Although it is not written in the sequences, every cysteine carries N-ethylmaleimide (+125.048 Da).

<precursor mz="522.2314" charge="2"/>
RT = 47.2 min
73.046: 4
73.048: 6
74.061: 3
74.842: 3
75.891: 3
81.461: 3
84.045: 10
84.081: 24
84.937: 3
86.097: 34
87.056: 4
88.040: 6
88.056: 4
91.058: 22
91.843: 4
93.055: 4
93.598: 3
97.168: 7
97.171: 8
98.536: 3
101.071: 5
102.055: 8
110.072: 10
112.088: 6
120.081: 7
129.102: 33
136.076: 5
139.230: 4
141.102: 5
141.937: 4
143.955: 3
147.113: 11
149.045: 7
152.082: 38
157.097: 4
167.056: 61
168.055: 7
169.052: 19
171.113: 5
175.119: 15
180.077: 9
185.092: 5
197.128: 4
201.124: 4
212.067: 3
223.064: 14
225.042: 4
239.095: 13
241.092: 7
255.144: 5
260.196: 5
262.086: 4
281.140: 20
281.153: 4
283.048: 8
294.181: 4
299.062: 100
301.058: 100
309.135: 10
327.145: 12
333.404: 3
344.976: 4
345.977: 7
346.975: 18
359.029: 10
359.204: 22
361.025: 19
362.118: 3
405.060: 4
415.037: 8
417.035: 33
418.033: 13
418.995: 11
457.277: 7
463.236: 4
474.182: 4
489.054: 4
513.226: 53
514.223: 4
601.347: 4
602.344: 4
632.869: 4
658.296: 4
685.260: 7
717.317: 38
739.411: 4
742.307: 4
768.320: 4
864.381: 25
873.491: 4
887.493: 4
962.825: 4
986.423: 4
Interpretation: [+42.0106]-HFNEDSPR (confidence 0.80); other (confidence 0.20)
Matched peaks:
| m/z | ion |
|---|---|
| 84.045 | Imm-E-H2O |
| 87.056 | Imm-N |
| 88.040 | Imm-D |
| 102.055 | Imm-E |
| 110.072 | Imm-H |
| 112.088 | Imm-R-NH3 |
| 120.081 | Imm-F |
| 152.082 | a1 |
| 175.119 | y1 |
| 180.077 | b1 |
| 255.144 | y2-NH3 |
| 309.135 | b2-H2O |
| 327.145 | b2 |
| 359.204 | y3 |
| 513.226 | precursor-H2O++ |
| 685.260 | b5 |
| 717.317 | y6 |
| 864.381 | y7 |

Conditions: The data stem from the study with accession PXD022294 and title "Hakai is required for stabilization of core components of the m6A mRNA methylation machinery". The sample originates from Drosophila melanogaster. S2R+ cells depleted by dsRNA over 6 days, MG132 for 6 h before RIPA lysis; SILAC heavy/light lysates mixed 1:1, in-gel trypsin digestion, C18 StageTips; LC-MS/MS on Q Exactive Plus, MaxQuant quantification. The sample: strain: S2R+; material: cells; genotype: control knockdown (lacZ dsRNA). Cleavage enzyme: trypsin. Fragmentation by HCD; spectra measured on Q Exactive Plus.